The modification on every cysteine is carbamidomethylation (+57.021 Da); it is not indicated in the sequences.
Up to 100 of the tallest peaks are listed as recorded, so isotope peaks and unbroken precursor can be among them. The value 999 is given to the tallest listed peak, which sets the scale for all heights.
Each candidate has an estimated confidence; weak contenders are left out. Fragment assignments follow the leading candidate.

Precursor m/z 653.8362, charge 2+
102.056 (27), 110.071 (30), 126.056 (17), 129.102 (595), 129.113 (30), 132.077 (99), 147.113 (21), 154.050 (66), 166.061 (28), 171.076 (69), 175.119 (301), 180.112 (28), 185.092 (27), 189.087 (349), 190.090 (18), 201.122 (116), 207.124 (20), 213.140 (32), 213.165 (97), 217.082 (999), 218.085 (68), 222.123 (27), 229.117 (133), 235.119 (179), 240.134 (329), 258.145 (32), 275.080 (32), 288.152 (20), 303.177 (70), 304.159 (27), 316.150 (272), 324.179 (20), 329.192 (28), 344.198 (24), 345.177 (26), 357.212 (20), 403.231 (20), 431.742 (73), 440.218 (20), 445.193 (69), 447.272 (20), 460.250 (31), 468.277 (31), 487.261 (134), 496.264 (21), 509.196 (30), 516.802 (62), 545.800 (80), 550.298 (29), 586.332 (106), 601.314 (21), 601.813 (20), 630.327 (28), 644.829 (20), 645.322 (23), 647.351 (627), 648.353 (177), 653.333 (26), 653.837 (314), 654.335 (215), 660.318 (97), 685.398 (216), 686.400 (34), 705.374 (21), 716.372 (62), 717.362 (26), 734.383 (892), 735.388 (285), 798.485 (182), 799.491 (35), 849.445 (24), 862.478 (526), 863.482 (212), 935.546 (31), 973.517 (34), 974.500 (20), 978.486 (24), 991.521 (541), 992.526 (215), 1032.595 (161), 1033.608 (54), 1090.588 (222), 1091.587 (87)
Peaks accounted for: 175.12 y1, 304.16 y2, 403.23 y3, 550.30 y4, 647.35 y5, 324.18 y5²⁺, 734.38 y6, 862.48 y7, 431.74 y7²⁺, 991.52 y8, 496.26 y8²⁺, 1090.59 y9, 545.80 y9²⁺, 217.08 b2, 316.15 b3, 445.19 b4, 660.32 b6, 630.33 y5-NH3, 716.37 y6-H2O, 717.36 y6-NH3, 973.52 y8-H2O, 974.50 y8-NH3, 487.26 y8-H2O²⁺, 601.31 y10-H2O²⁺, 189.09 a2, 288.15 a3, 644.83 prec-H2O²⁺, 645.32 prec-NH3²⁺, 653.84 prec²⁺, 185.09 int(SP), 201.12 int(EV-CO), 229.12 int(EV), 240.13 int(EK-H2O), 258.15 int(EK), 344.20 int(PFV), 345.18 int(EKS), 357.21 int(VEK), 102.06 immonium E, 129.11 immonium R, 190.09 a2 13C, 218.09 b2 13C, 601.81 y10-H2O²⁺ 13C, 648.35 y5 13C, 654.34 prec²⁺ 13C, 735.39 y6 13C, 863.48 y7 13C, 992.53 y8 13C, 1091.59 y9 13C
Ranked matches:
* SEVEKSPFVER: high, 99%
Modified residues: none
Molecular formula: C57H91N15O20
Cleavages seen: 9 of 10
Source protein: Histidine kinase/HSP90-like ATPase domain-containing protein (DPMN_005153, A0A9D4MS56)
Residues: 547-557

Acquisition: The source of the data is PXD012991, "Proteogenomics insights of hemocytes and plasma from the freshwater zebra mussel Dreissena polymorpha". The sample material stems from Dreissena polymorpha. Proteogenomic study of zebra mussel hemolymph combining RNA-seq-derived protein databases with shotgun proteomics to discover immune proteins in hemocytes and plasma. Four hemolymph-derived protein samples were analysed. Proteins were subjected to digestion with trypsin. Mass spectrometer: Q Exactive.